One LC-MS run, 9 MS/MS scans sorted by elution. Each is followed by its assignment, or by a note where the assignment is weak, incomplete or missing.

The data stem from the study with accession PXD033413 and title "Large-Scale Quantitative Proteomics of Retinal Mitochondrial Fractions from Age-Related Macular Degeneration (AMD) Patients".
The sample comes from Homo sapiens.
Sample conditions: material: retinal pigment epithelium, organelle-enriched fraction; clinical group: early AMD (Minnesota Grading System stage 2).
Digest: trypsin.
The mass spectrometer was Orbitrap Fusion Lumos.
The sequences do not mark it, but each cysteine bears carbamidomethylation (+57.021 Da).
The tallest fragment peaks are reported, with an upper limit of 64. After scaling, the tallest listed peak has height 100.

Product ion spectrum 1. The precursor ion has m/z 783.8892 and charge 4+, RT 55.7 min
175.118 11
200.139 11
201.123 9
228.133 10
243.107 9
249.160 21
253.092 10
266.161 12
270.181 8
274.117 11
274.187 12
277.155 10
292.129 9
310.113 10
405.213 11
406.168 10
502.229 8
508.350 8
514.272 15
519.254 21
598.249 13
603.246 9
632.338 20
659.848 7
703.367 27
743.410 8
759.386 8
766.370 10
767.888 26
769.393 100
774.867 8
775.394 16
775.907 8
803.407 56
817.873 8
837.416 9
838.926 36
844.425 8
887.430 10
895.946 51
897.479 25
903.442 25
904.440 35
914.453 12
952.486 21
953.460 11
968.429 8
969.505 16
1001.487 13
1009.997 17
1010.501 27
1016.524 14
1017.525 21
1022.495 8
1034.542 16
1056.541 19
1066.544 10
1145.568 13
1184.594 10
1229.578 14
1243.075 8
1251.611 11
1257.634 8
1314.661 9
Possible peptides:
1) IYQNIQD[-18.0106]GSLDLNAAESGVQHKPSAPQGGR: 70%
2) IYQNIQDGS[-18.0106]LDLNAAESGVQHKPSAPQGGR: 15%
The fragments leave the site open.
Peak labels for the first candidate: 769.393 -> y(8); 803.407 -> y(16)++; 895.946 -> y(18)++; 838.926 -> y(17)++; 1010.501 -> y(20)++ 13C; 703.367 -> y(14)++; 767.888 -> y(15)++; 897.479 -> y(9); 249.160 -> a(2); 1017.525 -> y(10)-NH3; 952.486 -> y(19)++; 519.254 -> b(4); 632.338 -> b(5); 1009.997 -> y(20)++; 1034.542 -> y(10); 514.272 -> y(5); 1016.524 -> y(10)-H2O; 1229.578 -> b(11); 1145.568 -> y(11)-NH3; 266.161 -> HK internal; 175.118 -> y(1); 405.213 -> b(3); 200.139 -> NI-CO internal; 887.430 -> y(18)-NH3++; 1066.544 -> y(21)++; 277.155 -> b(2); 228.133 -> NI internal; 406.168 -> YQN internal; 292.129 -> YQ internal; 201.123 -> SL internal; 243.107 -> QN internal; 759.386 -> y(23)+++; 502.229 -> b(4)-NH3; 659.848 -> y(13)++

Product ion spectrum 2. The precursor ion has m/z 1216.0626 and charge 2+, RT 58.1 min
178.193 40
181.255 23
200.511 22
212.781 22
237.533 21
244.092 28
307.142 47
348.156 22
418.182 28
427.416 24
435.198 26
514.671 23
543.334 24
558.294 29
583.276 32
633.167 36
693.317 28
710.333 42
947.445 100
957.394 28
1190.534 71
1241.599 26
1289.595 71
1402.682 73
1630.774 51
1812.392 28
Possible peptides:
1) NETGGGEGVEVLVNEPYEKD[-18.0106]GEK: 30%
Peak labels: 947.445 -> y(8); 1402.682 -> y(12); 1289.595 -> y(11); 1190.534 -> y(10); 244.092 -> b(2); 1241.599 -> b(13)

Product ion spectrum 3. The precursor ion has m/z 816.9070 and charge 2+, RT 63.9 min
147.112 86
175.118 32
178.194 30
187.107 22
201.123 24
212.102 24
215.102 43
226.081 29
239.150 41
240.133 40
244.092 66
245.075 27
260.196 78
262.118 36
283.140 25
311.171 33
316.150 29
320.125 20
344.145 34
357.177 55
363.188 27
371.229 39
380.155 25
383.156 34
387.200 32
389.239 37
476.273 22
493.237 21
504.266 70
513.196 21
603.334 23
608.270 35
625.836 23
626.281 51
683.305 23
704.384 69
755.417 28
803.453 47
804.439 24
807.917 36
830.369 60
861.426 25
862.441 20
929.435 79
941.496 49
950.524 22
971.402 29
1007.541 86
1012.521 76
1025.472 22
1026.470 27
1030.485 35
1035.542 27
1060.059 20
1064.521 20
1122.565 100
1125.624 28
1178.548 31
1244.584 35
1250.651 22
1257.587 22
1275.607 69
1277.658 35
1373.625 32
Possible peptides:
1) ID[-18.0106]GDKDGFVTVDELK: 45%
2) IDGD[-18.0106]KDGFVTVDELK: 45%
The fragments leave the site open.
Peak labels for the first candidate: 1122.565 -> y(10); 1007.541 -> y(9); 147.112 -> y(1); 929.435 -> b(9); 260.196 -> y(2); 504.266 -> y(4); 704.384 -> y(6); 830.369 -> b(8); 626.281 -> b(6); 803.453 -> y(7); 215.102 -> VD internal; 240.133 -> a(3); 371.229 -> y(3)-H2O; 389.239 -> y(3); 1030.485 -> b(10); 1244.584 -> b(12); 608.270 -> b(6)-H2O; 383.156 -> b(4); 344.145 -> VDE internal; 1373.625 -> b(13); 316.150 -> TVD internal; 245.075 -> DE internal; 201.123 -> VT internal; 625.836 -> y(11)++; 683.305 -> b(7); 603.334 -> y(5); 187.107 -> VD-CO internal; 1250.651 -> y(11); 950.524 -> y(8); 493.237 -> b(5)-H2O; 320.125 -> DGF internal

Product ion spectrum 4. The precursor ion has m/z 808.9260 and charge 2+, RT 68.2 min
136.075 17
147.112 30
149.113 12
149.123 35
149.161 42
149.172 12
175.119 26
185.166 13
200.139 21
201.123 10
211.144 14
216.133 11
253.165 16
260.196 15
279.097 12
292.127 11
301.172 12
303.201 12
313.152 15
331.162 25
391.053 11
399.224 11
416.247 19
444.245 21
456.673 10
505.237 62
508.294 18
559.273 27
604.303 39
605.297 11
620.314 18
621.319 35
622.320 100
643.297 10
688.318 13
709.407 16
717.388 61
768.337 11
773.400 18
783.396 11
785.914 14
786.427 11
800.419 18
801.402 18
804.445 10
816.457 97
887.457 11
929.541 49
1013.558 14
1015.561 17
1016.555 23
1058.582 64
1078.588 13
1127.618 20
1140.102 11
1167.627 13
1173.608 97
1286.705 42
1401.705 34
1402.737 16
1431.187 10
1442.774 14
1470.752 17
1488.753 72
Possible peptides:
1) KSDIDEIVLVGGS[+27.9949]TR: 60%
2) KSDIDEIVLVGGST[+27.9949]R: 25%
The fragments leave the site open.
Peak labels for the first candidate: 1173.608 -> y(11); 816.457 -> y(8); 1488.753 -> y(14); 1058.582 -> y(10); 505.237 -> y(5); 717.388 -> y(7); 929.541 -> y(9); 1286.705 -> y(12); 604.303 -> y(6); 1401.705 -> y(13); 559.273 -> b(5); 175.119 -> y(1); 331.162 -> b(3); 444.245 -> b(4); 416.247 -> a(4); 800.419 -> p-NH3++; 773.400 -> a(7); 801.402 -> b(7); 1470.752 -> y(14)-H2O; 313.152 -> b(3)-H2O; 1013.558 -> b(9); 688.318 -> b(6); 783.396 -> b(7)-H2O; 216.133 -> b(2)

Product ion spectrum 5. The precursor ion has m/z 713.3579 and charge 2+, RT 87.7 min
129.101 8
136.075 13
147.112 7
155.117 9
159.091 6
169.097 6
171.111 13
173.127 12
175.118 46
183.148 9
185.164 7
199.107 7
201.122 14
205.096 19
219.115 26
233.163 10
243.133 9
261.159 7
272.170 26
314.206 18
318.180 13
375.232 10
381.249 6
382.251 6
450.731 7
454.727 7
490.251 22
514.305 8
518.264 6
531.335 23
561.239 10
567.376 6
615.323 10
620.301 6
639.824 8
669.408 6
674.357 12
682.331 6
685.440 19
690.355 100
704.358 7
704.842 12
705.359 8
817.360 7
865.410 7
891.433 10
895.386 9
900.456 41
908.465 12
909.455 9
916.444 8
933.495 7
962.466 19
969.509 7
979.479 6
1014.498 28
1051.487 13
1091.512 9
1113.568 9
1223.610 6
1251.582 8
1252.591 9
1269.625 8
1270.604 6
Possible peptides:
1) FGLEAFS[+27.9949]DSLRR: 80%
Peak labels: 175.118 -> y(1); 531.335 -> y(4); 490.251 -> y(8)++; 962.466 -> y(8)-NH3; 205.096 -> b(2); 318.180 -> b(3); 704.842 -> p-NH3++; 908.465 -> y(7); 891.433 -> y(7)-NH3; 1252.591 -> b(11) 13C; 1091.512 -> y(9)-NH3; 895.386 -> b(8); 1251.582 -> b(11); 639.824 -> y(11)++; 514.305 -> y(4)-NH3; 704.358 -> p-H2O++; 454.727 -> y(7)++; 518.264 -> b(5); 979.479 -> y(8)

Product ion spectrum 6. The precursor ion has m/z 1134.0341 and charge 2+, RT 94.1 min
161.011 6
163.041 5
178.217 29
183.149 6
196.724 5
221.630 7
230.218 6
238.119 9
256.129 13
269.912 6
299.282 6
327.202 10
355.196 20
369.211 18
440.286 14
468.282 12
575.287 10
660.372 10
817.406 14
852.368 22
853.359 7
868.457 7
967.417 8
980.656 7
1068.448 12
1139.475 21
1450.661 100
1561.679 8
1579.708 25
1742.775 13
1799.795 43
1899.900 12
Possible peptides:
1) IPSAVGYQ[+0.9840]PTLATDMGTMQER: 90%
Modified residues: deamidation on Q8
Precursor mass error: -3.2 ppm
Peak labels: 1450.661 -> y(13); 1799.795 -> y(16); 1579.708 -> y(14); 852.368 -> y(7); 1139.475 -> y(10); 355.196 -> PSAV internal; 369.211 -> b(4); 817.406 -> b(8); 440.286 -> a(5); 256.129 -> PSA internal; 1742.775 -> y(15); 468.282 -> b(5); 1068.448 -> y(9); 238.119 -> PSA-H2O internal; 1561.679 -> y(14)-H2O; 183.149 -> a(2)

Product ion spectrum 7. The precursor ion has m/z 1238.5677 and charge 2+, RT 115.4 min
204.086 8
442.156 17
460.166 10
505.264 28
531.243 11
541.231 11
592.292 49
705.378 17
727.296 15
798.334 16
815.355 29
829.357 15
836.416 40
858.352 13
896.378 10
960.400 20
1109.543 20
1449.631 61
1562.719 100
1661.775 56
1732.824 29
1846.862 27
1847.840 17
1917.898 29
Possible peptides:
1) AEGSDVANAVLD[-18.0106]GADCIMLSGETAK: 45%
2) AEGSDVANAVLDGAD[-18.0106]CIMLSGETAK: 40%
The fragments leave the site open.
Peak labels for the first candidate: 1562.719 -> y(15); 1449.631 -> y(14); 1661.775 -> y(16); 592.292 -> y(6); 836.416 -> y(8); 1917.898 -> y(19); 815.355 -> b(9); 1732.824 -> y(17); 505.264 -> y(5); 1846.862 -> y(18); 1109.543 -> y(10); 705.378 -> y(7); 442.156 -> b(5)-H2O; 798.334 -> b(9)-NH3; 727.296 -> b(8)-NH3; 541.231 -> b(6)-H2O; 460.166 -> b(5)

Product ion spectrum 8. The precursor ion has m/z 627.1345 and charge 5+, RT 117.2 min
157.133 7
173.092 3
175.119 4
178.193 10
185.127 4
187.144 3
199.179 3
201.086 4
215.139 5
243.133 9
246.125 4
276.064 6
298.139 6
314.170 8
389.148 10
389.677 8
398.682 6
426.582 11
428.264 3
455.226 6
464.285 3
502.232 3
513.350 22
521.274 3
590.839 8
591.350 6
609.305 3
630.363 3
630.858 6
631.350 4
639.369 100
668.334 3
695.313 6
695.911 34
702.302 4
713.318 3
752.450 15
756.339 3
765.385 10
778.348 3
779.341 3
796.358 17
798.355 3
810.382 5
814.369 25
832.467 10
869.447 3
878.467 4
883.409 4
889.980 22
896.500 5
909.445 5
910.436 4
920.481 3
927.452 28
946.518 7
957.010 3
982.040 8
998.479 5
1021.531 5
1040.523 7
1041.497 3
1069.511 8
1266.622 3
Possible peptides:
1) KD[-18.0106]GNASGTTLLEALDCILPPTRPTDKPLR: 50%
2) KDGNASGT[-18.0106]TLLEALDCILPPTRPTDKPLR: 20%
3) KDGNAS[-18.0106]GTTLLEALDCILPPTRPTDKPLR: 15%
The fragments leave the site open.
Peak labels for the first candidate: 639.369 -> y(11)++; 695.911 -> y(12)++; 927.452 -> b(10); 814.369 -> b(9); 513.350 -> y(4); 889.980 -> y(15)++; 796.358 -> b(9)-H2O; 752.450 -> y(13)++; 426.582 -> y(11)+++; 389.148 -> LDC internal; 832.467 -> y(14)++; 243.133 -> LE internal; 982.040 -> y(17)++; 314.170 -> LEA internal; 590.839 -> y(10)++; 1040.523 -> b(11); 157.133 -> AL-CO internal; 946.518 -> y(16)++; 276.064 -> DC internal; 695.313 -> b(8)-H2O; 398.682 -> b(9)-H2O++; 455.226 -> b(10)-H2O++; 630.858 -> y(11)-NH3++; 909.445 -> b(10)-H2O; 215.139 -> TL internal; 201.086 -> EA internal; 185.127 -> AL internal; 175.119 -> y(1); 631.350 -> y(16)+++; 713.318 -> b(8); 502.232 -> LDCI internal; 187.144 -> TL-CO internal; 630.363 -> y(11)-H2O++; 668.334 -> PTRPTD internal; 173.092 -> EA-CO internal

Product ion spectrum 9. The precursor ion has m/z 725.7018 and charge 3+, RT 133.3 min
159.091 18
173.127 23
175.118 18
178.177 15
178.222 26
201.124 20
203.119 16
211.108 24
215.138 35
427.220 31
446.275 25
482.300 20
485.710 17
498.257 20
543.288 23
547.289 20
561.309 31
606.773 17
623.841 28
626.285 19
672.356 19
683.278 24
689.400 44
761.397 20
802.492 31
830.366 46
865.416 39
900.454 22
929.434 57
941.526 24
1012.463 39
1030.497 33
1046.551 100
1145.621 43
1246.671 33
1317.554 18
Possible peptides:
1) ID[-18.0106]GDKDGFVTVDELKDWIK: 80%
Peak labels: 1046.551 -> y(8); 929.434 -> b(9); 830.366 -> b(8); 689.400 -> y(5); 1145.621 -> y(9); 1012.463 -> b(10)-H2O; 865.416 -> b(16)++; 1030.497 -> b(10); 1246.671 -> y(10); 561.309 -> y(4); 802.492 -> y(6); 623.841 -> y(10)++; 446.275 -> y(3); 211.108 -> b(2); 173.127 -> VT-CO internal; 543.288 -> y(4)-H2O; 201.124 -> VT internal; 626.285 -> b(6); 159.091 -> immonium W